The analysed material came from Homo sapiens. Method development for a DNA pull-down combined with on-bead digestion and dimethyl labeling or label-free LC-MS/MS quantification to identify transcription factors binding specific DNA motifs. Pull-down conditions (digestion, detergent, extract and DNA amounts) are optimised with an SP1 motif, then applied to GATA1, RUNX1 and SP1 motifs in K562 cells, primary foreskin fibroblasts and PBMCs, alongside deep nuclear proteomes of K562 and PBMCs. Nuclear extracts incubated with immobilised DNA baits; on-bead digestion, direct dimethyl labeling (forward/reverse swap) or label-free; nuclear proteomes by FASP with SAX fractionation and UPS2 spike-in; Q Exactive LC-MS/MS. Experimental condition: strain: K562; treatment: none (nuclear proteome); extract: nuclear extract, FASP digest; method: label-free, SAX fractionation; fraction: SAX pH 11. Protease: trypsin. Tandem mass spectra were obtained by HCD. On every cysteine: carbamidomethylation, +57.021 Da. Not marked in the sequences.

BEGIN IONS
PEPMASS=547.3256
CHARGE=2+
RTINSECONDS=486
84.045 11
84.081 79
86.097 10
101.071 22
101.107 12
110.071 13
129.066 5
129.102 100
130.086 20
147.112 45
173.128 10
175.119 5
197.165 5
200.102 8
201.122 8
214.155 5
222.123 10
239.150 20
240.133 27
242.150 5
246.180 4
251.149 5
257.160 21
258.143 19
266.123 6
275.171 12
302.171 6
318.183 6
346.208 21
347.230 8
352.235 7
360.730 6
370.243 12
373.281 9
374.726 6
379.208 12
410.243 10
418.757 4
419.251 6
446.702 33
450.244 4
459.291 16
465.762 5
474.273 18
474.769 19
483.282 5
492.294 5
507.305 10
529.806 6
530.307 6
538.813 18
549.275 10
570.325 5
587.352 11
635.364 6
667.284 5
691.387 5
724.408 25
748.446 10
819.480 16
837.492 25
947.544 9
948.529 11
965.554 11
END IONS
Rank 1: KQIHQIAQK
Certainty: 0.99
Also possible: nothing close
Mass error: -3.4 ppm | Bonds covered: 8 of 8 | Source protein: NF-kappa-B-repressing factor (NKRF, O15226) | Residues: 634-642 | Species: Homo sapiens
Fragment ions: 84.045 (Q-NH3 immonium), 84.081 (K-NH3 immonium), 86.097 (L/I immonium), 101.071 (Q immonium), 101.107 (a1), 110.071 (H immonium), 129.102 (y1-H2O), 130.086 (y1-NH3), 147.112 (y1), 200.102 (internal AQ), 214.155 (internal QI-CO), 239.150 (b2-H2O), 240.133 (b2-NH3), 242.150 (internal QI), 251.149 (internal IH), 257.160 (b2), 258.143 (y2-NH3), 266.123 (internal HQ), 275.171 (y2), 318.183 (b5++), 346.208 (y3), 352.235 (b3-H2O), 370.243 (b3), 374.726 (b6++), 379.208 (internal QIH), 410.243 (b7++), 419.251 (y7++), 450.244 (internal HQIA), 459.291 (y4), 465.762 (b8-NH3++), 474.273 (b8++), 474.769 (y8-NH3++), 483.282 (y8++), 492.294 (internal IHQI), 507.305 (b4), 538.813 (parent-NH3++), 570.325 (y5-NH3), 587.352 (y5), 635.364 (b5), 724.408 (y6), 748.446 (b6), 819.480 (b7), 837.492 (y7), 947.544 (b8), 948.529 (y8-NH3), 965.554 (y8)